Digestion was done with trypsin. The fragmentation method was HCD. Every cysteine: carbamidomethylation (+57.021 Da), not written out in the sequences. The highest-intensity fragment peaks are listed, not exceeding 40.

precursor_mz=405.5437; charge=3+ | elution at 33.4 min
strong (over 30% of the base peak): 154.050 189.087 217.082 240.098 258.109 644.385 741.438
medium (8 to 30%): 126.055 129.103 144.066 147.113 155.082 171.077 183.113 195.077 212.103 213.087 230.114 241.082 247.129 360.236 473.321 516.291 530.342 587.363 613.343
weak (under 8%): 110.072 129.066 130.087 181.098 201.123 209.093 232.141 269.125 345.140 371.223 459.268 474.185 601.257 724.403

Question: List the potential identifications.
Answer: SEQEPGGGLGRK, 99%

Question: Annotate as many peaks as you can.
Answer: y1 at 147.113, y3 at 360.236, y4 at 473.321, y5 at 530.342, y6 at 587.363, y7 at 644.385, y8 at 741.438, y8 2+ at 371.223, b2 at 217.082, b3 at 345.140, b4 at 474.185, y1-H2O at 129.103, y1-NH3 at 130.087, a2 at 189.087, PG internal at 155.082, PGG internal at 212.103, EQ-CO internal at 230.114, EQ-H2O internal at 240.098, EQ internal at 258.109, PGGG internal at 269.125